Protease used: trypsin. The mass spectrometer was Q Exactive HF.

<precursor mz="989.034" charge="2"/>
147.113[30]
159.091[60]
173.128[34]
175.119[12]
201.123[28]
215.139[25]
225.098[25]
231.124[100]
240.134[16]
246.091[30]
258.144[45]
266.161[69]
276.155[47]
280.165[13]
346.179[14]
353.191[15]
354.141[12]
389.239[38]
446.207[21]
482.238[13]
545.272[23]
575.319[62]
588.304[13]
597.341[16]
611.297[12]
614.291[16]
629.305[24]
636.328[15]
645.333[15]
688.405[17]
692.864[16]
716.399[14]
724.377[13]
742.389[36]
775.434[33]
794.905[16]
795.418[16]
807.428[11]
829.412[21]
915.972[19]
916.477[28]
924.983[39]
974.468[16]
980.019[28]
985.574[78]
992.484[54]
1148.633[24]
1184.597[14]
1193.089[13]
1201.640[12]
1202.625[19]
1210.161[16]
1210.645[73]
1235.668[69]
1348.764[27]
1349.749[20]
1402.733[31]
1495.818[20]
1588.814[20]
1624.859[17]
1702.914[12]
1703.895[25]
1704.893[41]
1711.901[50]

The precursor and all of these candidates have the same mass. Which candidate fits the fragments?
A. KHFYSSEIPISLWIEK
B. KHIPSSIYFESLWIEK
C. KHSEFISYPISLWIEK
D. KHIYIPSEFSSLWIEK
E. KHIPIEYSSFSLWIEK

The answer is KHSEFISYPISLWIEK, option C.

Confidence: 90%
Matched peaks: {"y(1)": 147.113, "imm(W)": 159.091, "internal IS-CO": 173.128, "internal IS": 201.123, "internal HS": 225.098, "y(2)-H2O": 258.144, "b(2)": 266.161, "y(2)": 276.155, "b(3)": 353.191, "internal HSE": 354.141, "y(3)": 389.239, "b(4)": 482.238, "b(9)^2": 545.272, "y(4)": 575.319, "internal PISLW": 597.341, "b(5)-H2O": 611.297, "b(5)": 629.305, "b(11)-H2O^2": 636.328, "b(11)^2": 645.333, "y(5)": 688.405, "b(12)-H2O^2": 692.864, "b(6)-H2O": 724.377, "b(6)": 742.389, "y(6)": 775.434, "b(13)^2": 794.905, "b(7)": 829.412, "b(15)^2": 915.972, "y(15)-NH3^2": 916.477, "y(15)^2": 924.983, "b(8)-H2O": 974.468, "prec-H2O^2": 980.019, "y(8)": 985.574, "b(8)": 992.484, "y(9)": 1148.633, "b(10)-H2O": 1184.597, "b(10)": 1202.625, "y(10)": 1235.668, "y(11)": 1348.764, "b(12)": 1402.733, "y(12)": 1495.818, "b(13)": 1588.814, "y(13)": 1624.859, "y(14)": 1711.901}